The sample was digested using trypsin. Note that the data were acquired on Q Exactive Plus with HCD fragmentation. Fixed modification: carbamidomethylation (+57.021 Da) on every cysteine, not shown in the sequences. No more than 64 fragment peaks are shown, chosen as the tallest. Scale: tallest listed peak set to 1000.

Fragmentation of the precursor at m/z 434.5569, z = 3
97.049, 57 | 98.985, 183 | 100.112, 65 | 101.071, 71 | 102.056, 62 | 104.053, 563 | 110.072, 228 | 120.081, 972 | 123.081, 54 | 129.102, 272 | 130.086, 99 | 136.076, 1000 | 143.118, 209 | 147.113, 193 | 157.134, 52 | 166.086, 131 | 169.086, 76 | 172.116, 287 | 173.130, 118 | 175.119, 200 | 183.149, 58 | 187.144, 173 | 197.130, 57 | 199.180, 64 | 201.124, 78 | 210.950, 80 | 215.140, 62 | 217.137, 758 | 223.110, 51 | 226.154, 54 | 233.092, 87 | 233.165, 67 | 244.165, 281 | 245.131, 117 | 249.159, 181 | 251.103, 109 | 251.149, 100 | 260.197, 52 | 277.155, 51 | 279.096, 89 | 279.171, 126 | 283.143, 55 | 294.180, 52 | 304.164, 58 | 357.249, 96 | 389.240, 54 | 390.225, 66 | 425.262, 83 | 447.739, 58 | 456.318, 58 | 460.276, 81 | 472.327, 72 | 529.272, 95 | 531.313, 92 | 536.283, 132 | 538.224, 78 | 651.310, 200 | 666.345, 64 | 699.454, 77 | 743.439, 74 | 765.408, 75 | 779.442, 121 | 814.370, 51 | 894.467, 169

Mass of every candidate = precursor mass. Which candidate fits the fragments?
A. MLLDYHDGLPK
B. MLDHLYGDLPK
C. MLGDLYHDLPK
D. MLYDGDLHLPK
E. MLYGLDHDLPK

D; MLYDGDLHLPK. Compare the matched b and y ions: 6 for A, 5 for B, 5 for C, 9 for D and 7 for E.

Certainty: very high, 99%
Identified fragments: imm(M) = 104.053 | imm(H) = 110.072 | y1-H2O = 129.102 | y1-NH3 = 130.086 | imm(Y) = 136.076 | y1 = 147.113 | a2 = 217.137 | y2-H2O = 226.154 | y2 = 244.165 | b2 = 245.131 | int. LY-CO = 249.159 | int. YD-CO = 251.103 | int. LH = 251.149 | int. LY = 277.155 | int. YD = 279.096 | y3 = 357.249 | y7²⁺ = 390.225 | y8²⁺ = 447.739 | y9²⁺ = 529.272 | y7 = 779.442 | y8 = 894.467